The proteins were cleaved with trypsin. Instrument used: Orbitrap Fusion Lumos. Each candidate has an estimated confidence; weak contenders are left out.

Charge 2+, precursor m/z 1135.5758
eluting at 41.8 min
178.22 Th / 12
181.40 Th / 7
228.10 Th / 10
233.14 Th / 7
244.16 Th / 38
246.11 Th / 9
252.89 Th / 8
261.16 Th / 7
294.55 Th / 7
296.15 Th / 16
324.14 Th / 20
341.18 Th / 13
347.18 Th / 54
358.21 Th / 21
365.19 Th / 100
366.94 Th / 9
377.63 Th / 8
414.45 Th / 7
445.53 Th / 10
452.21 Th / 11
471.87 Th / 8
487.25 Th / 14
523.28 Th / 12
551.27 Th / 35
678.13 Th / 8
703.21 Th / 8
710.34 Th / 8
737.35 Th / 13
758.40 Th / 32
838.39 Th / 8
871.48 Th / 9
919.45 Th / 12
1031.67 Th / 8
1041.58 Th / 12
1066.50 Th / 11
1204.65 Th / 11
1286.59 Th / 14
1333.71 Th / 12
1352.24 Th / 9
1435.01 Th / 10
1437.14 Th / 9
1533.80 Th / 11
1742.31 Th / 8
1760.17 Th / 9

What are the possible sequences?
NLHWWTVEYGLIGTIENPK
Est. probability: 0.99

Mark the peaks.
365.19	b3
347.18	b3-H2O
244.16	y2
551.27	b4
758.40	y7
358.21	y3
324.14	int(HW)
296.15	int(HW-CO)
487.25	y4
1286.59	b10
737.35	b5
341.18	y3-NH3
523.28	a4
919.45	b7-H2O
1041.58	y10
1066.50	b8
1204.65	y11
1533.80	y14
871.48	y8
838.39	b6

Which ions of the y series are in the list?
y2, y3, y4, y7, y8, y10, y11 and y14.

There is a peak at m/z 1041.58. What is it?
The peak at m/z 1041.58 comes from y10, that is, the last 10 residues (GLIGTIENPK), charge 1+.

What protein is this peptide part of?
Aromatic amino acid hydroxylase (Fjoh_1902, A5FIM7), residues 214 to 232.